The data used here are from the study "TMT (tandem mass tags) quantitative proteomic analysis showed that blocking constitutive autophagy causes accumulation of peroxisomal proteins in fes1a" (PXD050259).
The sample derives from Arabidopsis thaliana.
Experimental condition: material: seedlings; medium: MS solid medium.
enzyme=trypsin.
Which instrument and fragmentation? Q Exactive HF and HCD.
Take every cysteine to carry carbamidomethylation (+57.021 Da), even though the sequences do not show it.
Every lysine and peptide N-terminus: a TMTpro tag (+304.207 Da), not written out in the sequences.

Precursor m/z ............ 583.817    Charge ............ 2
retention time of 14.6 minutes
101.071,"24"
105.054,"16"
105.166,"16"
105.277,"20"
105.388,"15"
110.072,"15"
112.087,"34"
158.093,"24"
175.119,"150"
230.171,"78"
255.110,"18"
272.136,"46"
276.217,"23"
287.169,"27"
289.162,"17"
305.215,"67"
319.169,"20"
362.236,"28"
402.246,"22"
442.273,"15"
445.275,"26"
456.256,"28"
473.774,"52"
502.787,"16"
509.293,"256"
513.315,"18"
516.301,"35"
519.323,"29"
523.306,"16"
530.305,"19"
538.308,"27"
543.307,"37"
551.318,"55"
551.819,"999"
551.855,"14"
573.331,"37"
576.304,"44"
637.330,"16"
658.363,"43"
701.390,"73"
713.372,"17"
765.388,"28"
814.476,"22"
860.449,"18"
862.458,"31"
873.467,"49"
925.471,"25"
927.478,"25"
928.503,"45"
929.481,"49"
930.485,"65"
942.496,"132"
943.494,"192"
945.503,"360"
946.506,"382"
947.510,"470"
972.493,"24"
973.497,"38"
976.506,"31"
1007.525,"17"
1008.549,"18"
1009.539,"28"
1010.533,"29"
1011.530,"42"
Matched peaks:
175.119 → y1
289.162 → y2
402.246 → y3
530.305 → y4
658.363 → y5
362.236 → b1
637.330 → b3
765.388 → b4
158.093 → y1-NH3
272.136 → y2-NH3
445.275 → b2-CH4SO
573.331 → b3-CH4SO
701.390 → b4-CH4SO
814.476 → b5-CH4SO
551.819 → precursor-CH4SO 2+
101.071 → Q immonium
112.087 → R-NH3 immonium
305.215 → whole tag
What it could be:
- GM(ox)QQLNR	90%
Formula: C41[13C]7H84N14[15N]2O15S
Monoisotopic mass: 1165.6198 Da
Explained intensity: 36%
Bond coverage: 6 of 6
Residues whose order the peaks leave open: none